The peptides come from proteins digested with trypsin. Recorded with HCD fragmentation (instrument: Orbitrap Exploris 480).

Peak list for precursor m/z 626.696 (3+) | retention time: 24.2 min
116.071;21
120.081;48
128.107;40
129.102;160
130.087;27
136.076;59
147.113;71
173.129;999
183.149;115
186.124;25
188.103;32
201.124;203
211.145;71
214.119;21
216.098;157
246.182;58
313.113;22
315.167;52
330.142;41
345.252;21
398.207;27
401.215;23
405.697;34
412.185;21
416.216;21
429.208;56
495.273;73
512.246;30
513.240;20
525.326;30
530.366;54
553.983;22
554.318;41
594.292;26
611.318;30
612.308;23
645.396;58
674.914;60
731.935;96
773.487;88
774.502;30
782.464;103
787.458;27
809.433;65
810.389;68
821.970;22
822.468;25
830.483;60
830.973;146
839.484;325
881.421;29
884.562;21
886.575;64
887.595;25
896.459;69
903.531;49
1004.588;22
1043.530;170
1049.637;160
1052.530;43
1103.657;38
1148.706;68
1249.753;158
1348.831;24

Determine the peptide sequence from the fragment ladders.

With a charge of 3+, the precursor at m/z 626.696 amounts to 1877.066 Da as a neutral molecule.

We read the y series from the C-terminus, starting from water plus a proton (19.018):
y1 147.113: +128.095 = K
y2 246.182: +99.069 = V
y3 345.252: +99.070 = V
y5 530.366: +185.114 = possibly G + K
y6 645.396: +115.030 = D
y7 773.487: +128.091 = K
y8 886.575: +113.088 = L/I
y9 1049.637: +163.062 = Y
y10 1148.706: +99.069 = V
y11 1249.753: +101.047 = T
y12 1348.831: +99.078 = V
Gap from the last y ion to MH+: 529.24 = residues not identified by this step

Take a proton (1.007) as the start and read the b series from the N-terminus:
b2 201.124: +200.117 = possibly L/I + S, or T + V
b3 315.167: +114.043 = N
b4 416.216: +101.049 = T

Given the precursor mass, the b ion at 416.216 and the y ion at 1348.831 break bonds that are 114.03 apart: N

Together the steps give [200.117]NTNVTVYLKD[185.114]VVK, with each open stretch written as its mass. L = Leu or Ile.

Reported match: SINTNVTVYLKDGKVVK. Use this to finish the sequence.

SI accounts for the 200.117 gap (calc. 200.116).
GK accounts for the 185.114 gap (calc. 185.116).
Peptide mass: 1877.062 Da (calculated).

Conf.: 99%
Fragment annotation: [(129.102, "y1-18"), (130.087, "y1-17"), (136.076, "Imm-Y"), (147.113, "y1"), (173.129, "y3(2+)"), (186.124, "internal-GK"), (188.103, "internal-NT-28"), (201.124, "b2"), (214.119, "internal-NV"), (216.098, "internal-NT"), (246.182, "y2"), (315.167, "b3"), (330.142, "internal-NTN"), (345.252, "y3"), (398.207, "b4-18"), (416.216, "b4"), (429.208, "internal-NTNV"), (512.246, "b5-18"), (525.326, "y9(2+)"), (530.366, "y5"), (611.318, "b6-18"), (612.308, "b6-17"), (645.396, "y6"), (674.914, "y12(2+)"), (731.935, "y13(2+)"), (773.487, "y7"), (782.464, "y14(2+)"), (830.483, "y15-18(2+)"), (830.973, "y15-17(2+)"), (839.484, "y15(2+)"), (886.575, "y8"), (1049.637, "y9"), (1148.706, "y10"), (1249.753, "y11"), (1348.831, "y12")]